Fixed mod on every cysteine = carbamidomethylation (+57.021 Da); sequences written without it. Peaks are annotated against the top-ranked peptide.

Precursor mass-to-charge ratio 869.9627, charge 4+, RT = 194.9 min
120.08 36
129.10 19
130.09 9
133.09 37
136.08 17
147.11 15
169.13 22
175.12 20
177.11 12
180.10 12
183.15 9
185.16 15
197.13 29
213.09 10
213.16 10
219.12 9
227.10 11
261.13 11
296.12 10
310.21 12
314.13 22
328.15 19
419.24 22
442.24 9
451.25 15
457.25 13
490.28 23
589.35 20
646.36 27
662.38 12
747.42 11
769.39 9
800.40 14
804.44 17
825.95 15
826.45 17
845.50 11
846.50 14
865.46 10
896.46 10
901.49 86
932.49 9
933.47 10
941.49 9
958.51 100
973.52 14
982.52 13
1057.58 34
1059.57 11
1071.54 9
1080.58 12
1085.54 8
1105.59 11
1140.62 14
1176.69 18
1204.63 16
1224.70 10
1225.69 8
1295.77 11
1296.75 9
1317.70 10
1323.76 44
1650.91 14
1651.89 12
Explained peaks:
120.08  immonium F
169.13  a2
175.12  y1
185.16  int. VI-CO
197.13  b2
213.09  int. PD
213.16  int. VI
227.10  int. PE
261.13  int. IM[Oxidation]
296.12  int. TPD-H2O
310.21  b3
314.13  int. TPD
328.15  int. PET
419.24  y3
442.24  y9-H2O++
451.25  y9++
457.25  int. PVIM[Oxidation]
490.28  y4
589.35  y5
646.36  y6
662.38  b12++
747.42  y7
804.44  y8
825.95  b15++
826.45  b15++ M+1
865.46  y17++
901.49  y9
941.49  y10-NH3
958.51  y10
973.52  b18-H2O++
982.52  b18++
1057.58  y11
1080.58  b20++
1140.62  y12-CH4SO
1176.69  b11
1204.63  y12
1317.70  y13
1323.76  b12
1650.91  b15
What it could be:
1) VPLWVRPGSLAFPETPDTPVIM[Oxidation]VGPGTGVAPFR, probability 0.99
Chemical formula: C162H250N40O43S | Monoisotopic mass: 3475.8326 Da | Error: -3.1 ppm | Bond coverage: 19 of 32 | Protein's organism: Homo sapiens | Neutral mass: 3475.822 Da | Residues whose order the peaks leave open: V1-P2, W4-A11, P13-T15, D17-T18, P19-V20, P31-F32

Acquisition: The specimen is from Homo sapiens. Conditions of this sample: run type: fraction series; strain: HEK293; material: cells; dose: 250 µg peptide; fraction: 05. The digestion used trypsin. Method used for fragmentation: HCD.